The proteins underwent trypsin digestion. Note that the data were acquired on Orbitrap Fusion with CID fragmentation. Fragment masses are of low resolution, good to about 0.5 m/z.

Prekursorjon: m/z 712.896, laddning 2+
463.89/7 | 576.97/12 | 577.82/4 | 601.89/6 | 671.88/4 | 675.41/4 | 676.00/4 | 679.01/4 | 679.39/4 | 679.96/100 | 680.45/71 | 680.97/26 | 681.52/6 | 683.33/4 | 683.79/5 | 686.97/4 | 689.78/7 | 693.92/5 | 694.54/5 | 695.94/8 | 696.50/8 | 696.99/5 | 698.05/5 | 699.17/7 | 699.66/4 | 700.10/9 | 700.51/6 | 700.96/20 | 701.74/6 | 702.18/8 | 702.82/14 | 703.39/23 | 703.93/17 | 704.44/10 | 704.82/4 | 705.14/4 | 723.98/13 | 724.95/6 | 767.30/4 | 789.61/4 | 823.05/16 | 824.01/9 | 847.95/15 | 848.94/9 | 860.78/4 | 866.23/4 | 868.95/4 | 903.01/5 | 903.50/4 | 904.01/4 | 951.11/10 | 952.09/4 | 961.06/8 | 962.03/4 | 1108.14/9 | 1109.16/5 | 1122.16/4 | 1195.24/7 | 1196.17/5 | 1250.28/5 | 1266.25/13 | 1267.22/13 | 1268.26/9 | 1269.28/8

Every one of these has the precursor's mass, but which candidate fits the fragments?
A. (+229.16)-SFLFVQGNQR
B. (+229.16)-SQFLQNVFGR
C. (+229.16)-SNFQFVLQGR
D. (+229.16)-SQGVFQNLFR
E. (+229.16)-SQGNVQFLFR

Choice A ((+229.16)-SFLFVQGNQR). Tally of matched b and y ions: 12 for A, 3 for B, 5 for C, 3 for D and 2 for E.

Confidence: very high
Identified fragments: 463.89 b2, 576.97 b3, 577.82 b3 isotope, 601.89 y5, 695.94 a4, 700.96 y6, 723.98 b4, 724.95 b4 isotope, 823.05 b5, 824.01 b5 isotope, 847.95 y7, 848.94 y7 isotope, 951.11 b6, 952.09 b6 isotope, 961.06 y8, 962.03 y8 isotope, 1108.14 y9, 1109.16 y9 isotope, 1122.16 b8, 1250.28 b9